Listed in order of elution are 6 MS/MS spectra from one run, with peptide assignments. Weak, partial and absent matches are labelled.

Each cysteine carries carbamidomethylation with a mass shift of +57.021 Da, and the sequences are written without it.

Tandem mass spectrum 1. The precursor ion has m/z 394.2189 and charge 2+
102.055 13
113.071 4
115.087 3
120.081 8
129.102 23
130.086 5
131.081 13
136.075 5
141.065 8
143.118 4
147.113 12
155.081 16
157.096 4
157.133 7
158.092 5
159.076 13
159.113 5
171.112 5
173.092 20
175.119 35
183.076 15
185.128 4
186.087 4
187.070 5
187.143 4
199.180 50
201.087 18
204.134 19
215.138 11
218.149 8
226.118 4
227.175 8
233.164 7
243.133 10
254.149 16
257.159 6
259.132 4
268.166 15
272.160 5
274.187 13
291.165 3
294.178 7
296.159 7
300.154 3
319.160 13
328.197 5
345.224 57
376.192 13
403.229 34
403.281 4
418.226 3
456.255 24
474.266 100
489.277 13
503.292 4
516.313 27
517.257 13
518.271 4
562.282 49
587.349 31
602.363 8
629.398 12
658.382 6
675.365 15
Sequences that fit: {"EAIEAVR": 0.98}
Calculated mass: 786.4236 Da
Neutral mass: 786.423 Da
Peaks accounted for: {"y1": 175.12, "y2": 274.19, "y3": 345.22, "y4": 474.27, "y5": 587.35, "y5 2+": 294.18, "y6": 658.38, "b2": 201.09, "y1-NH3": 158.09, "y2-NH3": 257.16, "y3-NH3": 328.20, "y4-H2O": 456.26, "b2-H2O": 183.08, "b3-H2O": 296.16, "a1": 102.06, "a2": 173.09, "internal-AV-CO": 143.12, "internal-AI-CO": 157.13, "internal-AV": 171.11, "internal-AI": 185.13, "internal-IE-CO": 215.14, "internal-IE": 243.13}
Probable second peptide in the scan: ADLINSR, 2+, precursor 394.72. Ions: b2 187.07, b3 300.15, y3 376.19, y4 489.28, y5 602.36

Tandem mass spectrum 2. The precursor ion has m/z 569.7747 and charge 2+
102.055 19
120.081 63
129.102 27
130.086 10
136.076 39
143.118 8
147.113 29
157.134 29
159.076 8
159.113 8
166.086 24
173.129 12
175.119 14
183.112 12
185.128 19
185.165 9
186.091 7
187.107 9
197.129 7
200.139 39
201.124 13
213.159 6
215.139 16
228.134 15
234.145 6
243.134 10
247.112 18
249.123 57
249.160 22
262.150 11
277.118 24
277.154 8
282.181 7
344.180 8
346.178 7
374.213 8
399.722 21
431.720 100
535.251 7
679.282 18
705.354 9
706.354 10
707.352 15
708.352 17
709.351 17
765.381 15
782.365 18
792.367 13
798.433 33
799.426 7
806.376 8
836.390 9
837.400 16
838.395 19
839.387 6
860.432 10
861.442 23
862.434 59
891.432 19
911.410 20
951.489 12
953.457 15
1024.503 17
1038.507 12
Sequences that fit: {"NLESAFQDSK": 0.70}
Neutral mass: 1137.535 Da
Peaks accounted for: {"y1": 147.11, "y2": 234.15, "y7": 782.37, "y8": 911.41, "y9": 1024.50, "b2": 228.13, "y1-H2O": 129.10, "y1-NH3": 130.09, "a2": 200.14, "immonium E": 102.06, "immonium F": 120.08}

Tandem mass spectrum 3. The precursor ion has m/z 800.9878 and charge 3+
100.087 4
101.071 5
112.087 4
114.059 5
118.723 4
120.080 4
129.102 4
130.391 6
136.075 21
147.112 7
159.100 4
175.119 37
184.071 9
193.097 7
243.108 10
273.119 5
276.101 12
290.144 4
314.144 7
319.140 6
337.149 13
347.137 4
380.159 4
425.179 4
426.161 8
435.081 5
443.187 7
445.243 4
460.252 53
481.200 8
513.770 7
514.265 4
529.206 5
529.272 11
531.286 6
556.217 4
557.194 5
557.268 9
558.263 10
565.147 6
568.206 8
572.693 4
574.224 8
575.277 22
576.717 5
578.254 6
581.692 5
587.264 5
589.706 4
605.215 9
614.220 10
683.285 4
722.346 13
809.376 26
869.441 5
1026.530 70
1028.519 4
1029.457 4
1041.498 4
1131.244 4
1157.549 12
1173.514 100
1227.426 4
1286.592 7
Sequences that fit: unknown
Neutral mass: 2399.942 Da

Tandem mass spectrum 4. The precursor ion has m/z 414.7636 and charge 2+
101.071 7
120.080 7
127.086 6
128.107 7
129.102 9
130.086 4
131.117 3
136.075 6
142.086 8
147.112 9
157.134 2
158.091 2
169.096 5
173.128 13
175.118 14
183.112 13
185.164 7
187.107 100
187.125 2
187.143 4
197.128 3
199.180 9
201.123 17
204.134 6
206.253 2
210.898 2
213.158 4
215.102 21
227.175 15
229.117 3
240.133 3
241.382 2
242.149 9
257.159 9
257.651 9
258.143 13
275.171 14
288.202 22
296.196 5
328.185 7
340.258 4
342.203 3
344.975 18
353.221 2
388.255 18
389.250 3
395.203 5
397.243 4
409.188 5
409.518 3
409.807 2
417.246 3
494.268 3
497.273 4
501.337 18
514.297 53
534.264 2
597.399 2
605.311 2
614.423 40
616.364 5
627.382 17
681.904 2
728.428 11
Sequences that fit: {"DVLLLQK": 0.80}
Neutral mass: 827.513 Da
Peaks accounted for: {"y1": 147.11, "y2": 275.17, "y3": 388.26, "y4": 501.34, "y5": 614.42, "b2": 215.10, "b3": 328.19, "y1-H2O": 129.10, "y1-NH3": 130.09, "y2-H2O": 257.16, "y2-NH3": 258.14, "y5-NH3": 597.40, "a2": 187.11, "internal-LLL": 340.26, "immonium Q": 101.07}

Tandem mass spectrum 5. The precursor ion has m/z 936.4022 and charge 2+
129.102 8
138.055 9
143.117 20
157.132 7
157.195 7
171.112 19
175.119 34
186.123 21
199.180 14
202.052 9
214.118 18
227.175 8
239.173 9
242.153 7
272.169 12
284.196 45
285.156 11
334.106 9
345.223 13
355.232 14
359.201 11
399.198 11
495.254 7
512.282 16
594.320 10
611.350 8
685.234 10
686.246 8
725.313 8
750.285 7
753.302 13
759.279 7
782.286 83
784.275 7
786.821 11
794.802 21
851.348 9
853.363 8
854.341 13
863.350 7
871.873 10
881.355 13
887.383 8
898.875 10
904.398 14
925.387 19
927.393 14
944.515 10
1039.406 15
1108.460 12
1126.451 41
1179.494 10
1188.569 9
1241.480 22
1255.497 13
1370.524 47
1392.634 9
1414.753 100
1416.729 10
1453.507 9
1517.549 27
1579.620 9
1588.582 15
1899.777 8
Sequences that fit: unknown
Neutral mass: 1870.790 Da

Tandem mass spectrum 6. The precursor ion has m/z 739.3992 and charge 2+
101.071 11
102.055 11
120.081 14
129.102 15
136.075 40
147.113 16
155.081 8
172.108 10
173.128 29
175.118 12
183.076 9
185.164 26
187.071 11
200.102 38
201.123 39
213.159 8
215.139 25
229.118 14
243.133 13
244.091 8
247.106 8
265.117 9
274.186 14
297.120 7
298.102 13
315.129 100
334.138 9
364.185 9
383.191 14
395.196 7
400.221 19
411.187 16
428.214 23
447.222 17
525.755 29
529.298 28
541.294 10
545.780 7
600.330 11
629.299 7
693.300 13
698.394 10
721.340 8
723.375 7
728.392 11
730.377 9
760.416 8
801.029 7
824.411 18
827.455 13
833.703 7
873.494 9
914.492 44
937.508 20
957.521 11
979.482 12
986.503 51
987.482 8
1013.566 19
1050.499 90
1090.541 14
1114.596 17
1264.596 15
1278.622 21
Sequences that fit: {"SLYTVSVQAPEGVK": 0.99}
Calculated mass: 1476.7824 Da
Neutral mass: 1476.784 Da
Peaks accounted for: {"y1": 147.11, "y5": 529.30, "y6": 600.33, "y7": 728.39, "y8": 827.46, "y9": 914.49, "y10": 1013.57, "y11": 1114.60, "b2": 201.12, "b3": 364.19, "y1-H2O": 129.10, "b4-H2O": 447.22, "a2": 173.13, "internal-PEGV": 383.19, "immonium Q": 101.07, "immonium E": 102.06, "immonium Y": 136.08}
Probable second peptide in the scan: AQDLPFIQNM[Oxidation]ER, 2+, precursor 739.36. Ions: y1 175.12, b2 200.10, b3 315.13, b4 428.21, y5 693.30, y8 1050.50

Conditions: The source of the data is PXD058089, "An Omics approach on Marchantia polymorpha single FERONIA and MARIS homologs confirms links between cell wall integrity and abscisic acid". The sample is from Marchantia polymorpha. Experimental condition: run type: fraction series; material: thallus with rhizoids; pooled conditions: Tak-1, Tak-2, Mpfer-1, Mpmri-1; extract: strong cation exchange fractionation; fraction: SCX fraction 5. The peptides come from proteins digested with trypsin. Spectra were recorded on Q Exactive Plus using HCD fragmentation.